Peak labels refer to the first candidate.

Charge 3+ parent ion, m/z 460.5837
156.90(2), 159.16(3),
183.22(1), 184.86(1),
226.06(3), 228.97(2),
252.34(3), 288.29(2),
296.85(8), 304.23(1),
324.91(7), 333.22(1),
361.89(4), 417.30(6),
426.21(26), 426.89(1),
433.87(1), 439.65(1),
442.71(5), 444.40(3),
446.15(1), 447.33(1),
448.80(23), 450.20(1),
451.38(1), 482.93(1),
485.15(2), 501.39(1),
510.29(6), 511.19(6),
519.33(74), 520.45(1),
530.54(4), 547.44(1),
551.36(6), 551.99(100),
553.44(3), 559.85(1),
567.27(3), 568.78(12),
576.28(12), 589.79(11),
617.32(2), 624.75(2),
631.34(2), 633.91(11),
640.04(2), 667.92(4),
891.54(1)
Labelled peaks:
y6²⁺: 361.89
y7²⁺: 426.21
y8²⁺: 519.33
y9²⁺: 568.78
b9²⁺: 553.44
y7-H2O²⁺: 417.30
y8-H2O²⁺: 510.29
b2-H2O: 226.06
b4-H2O: 511.19
immonium W: 159.16
Proposed peptide: ENVWEFKATKK (prob. 99%)
PTMs: none
Chemical formula: C64H98N16O18
Precursor mass error: +3.5 ppm
Explained intensity: 38%
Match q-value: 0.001
Protein's organism: Trichococcus patagoniensis
Measured neutral mass: 1378.729 Da
Order taken from the database: E1-N2, F6-T9

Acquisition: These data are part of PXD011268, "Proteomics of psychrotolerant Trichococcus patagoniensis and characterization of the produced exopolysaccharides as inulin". The sample derives from Trichococcus patagoniensis. The sample: strain: DSM 18806T; material: cells; treatment: growth at 0 °C; extract: French press lysate, in-gel tryptic digest; fraction: gel slice b. Protein digestion was performed with trypsin. Instrument: LTQ Orbitrap (fragmentation by CID). Low-resolution MS/MS; allow 0.5 m/z on fragment masses.